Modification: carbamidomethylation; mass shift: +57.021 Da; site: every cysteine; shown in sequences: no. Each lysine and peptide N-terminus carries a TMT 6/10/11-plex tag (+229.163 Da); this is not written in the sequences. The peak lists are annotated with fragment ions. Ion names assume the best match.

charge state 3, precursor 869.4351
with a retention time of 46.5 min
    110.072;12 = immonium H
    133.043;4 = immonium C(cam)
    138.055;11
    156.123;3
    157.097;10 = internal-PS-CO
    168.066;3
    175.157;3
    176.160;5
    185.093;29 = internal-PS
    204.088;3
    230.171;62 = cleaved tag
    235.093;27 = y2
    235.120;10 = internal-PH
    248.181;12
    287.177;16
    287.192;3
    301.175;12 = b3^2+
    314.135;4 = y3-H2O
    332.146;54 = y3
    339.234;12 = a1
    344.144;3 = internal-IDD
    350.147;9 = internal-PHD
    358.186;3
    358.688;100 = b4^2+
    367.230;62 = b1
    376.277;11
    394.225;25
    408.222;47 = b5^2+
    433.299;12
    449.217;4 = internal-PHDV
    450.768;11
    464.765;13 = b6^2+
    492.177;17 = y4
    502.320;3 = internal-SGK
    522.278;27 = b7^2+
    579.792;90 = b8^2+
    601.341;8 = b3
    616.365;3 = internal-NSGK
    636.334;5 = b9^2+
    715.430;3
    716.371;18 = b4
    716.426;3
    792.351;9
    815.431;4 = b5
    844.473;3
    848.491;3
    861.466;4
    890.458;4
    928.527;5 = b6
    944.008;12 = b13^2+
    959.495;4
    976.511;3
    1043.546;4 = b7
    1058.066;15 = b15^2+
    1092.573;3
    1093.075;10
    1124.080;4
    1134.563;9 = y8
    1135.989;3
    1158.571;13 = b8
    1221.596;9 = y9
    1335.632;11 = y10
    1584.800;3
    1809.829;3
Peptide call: HPHDVIDDINSGKVECPSE, probability 0.99
Calculated mass: 2605.2848 Da | Bond coverage: 14 of 18 | Taxon: Oreochromis niloticus | Precursor neutral mass: 2605.283 Da | Order not fixed by the main ion series: P2-H3, G12-K13, V14-E15, S18-E19

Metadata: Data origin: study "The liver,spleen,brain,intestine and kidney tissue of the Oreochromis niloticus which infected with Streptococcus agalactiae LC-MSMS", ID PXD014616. The specimen is from Oreochromis niloticus niloticus. Nile tilapia were infected with a virulent Streptococcus agalactiae strain (HN016) or its attenuated passage-derived strain (YM001), alongside uninfected controls, to study how the pathogen causes acute meningitis. Host tissues were analysed by TMT-labelled quantitative proteomics with high-pH peptide fractionation. Experimental condition: fraction: 5. Digestion enzyme: trypsin. Data were collected with HCD fragmentation on Q Exactive.